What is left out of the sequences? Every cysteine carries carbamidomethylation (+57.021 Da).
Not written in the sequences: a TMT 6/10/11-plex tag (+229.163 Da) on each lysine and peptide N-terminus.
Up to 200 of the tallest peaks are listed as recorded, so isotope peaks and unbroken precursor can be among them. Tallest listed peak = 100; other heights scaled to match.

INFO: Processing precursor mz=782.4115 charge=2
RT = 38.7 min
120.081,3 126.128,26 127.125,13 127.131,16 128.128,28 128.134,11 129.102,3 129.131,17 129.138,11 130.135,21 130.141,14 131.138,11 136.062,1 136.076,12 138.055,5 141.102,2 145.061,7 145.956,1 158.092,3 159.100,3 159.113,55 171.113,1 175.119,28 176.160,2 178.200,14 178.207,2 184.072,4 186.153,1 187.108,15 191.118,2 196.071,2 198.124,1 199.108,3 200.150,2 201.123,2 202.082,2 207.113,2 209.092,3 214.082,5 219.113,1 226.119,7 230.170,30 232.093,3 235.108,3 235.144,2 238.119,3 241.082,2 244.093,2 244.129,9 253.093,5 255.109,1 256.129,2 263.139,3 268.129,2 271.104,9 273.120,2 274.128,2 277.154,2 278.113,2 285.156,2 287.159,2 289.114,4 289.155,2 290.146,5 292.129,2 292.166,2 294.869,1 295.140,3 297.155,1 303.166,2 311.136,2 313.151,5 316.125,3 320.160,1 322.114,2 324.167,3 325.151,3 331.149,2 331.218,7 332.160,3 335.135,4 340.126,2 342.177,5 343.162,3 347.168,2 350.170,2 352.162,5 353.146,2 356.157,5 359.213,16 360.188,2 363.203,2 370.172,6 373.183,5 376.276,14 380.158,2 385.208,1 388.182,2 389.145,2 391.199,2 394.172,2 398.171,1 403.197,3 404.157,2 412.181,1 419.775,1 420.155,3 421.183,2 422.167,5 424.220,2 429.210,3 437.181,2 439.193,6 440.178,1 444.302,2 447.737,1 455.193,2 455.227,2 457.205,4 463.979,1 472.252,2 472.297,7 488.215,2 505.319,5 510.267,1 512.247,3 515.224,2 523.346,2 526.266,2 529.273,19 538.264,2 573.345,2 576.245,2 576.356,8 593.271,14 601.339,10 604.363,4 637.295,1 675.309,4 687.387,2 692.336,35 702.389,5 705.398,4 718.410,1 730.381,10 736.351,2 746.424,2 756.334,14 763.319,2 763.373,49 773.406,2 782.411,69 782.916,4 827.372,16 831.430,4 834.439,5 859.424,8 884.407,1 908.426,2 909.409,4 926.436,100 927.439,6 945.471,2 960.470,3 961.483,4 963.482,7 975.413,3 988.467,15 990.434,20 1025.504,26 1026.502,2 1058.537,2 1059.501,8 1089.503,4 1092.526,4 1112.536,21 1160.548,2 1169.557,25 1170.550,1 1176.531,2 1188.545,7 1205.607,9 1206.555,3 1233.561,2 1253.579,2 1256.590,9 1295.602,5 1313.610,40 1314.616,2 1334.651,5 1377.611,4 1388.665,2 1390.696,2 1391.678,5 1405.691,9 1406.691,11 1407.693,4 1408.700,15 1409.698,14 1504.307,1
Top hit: ELEEEEAEK
Chance of being right: 99%
Modifications: only the fixed ones
Calculated monoisotopic mass: 1562.8081 Da
Intensity explained: 32%
Bonds covered: 8 of 8
Organism: Mus musculus
Precursor neutral mass: 1562.808 Da
Stretches of unproven order: none
Peak identities: 126.128 reporter ion, 127.125 reporter ion, 127.131 reporter ion, 128.128 reporter ion, 128.134 reporter ion, 129.131 reporter ion, 129.138 reporter ion, 130.135 reporter ion, 130.141 reporter ion, 131.138 reporter ion, 230.170 intact tag, 331.218 a1, 359.213 b1, 376.276 y1, 444.302 a2, 472.297 b2, 505.319 y2, 573.345 a3, 576.356 y3, 601.339 b3, 687.387 y4-H2O, 702.389 a4, 705.398 y4, 730.381 b4, 773.406 precursor-H2O^2+, 782.411 precursor^2+, 782.916 precursor^2+ M+1, 831.430 a5, 834.439 y5, 859.424 b5, 945.471 y6-H2O, 960.470 a6, 963.482 y6, 988.467 b6, 1059.501 b7, 1092.526 y7, 1160.548 a8, 1188.545 b8, 1205.607 y8

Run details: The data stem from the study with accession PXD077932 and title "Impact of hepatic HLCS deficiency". The sample material stems from Mus musculus. Sample details: run type: fraction series; material: liver; genotype: Hlcs floxed; time: 24 h fasted; tmt mix: eGFP-injected control and iCre-injected Hlcs liver knockout; fraction: 16. Protease used: trypsin. How were the spectra acquired? On Orbitrap Fusion Lumos, using HCD.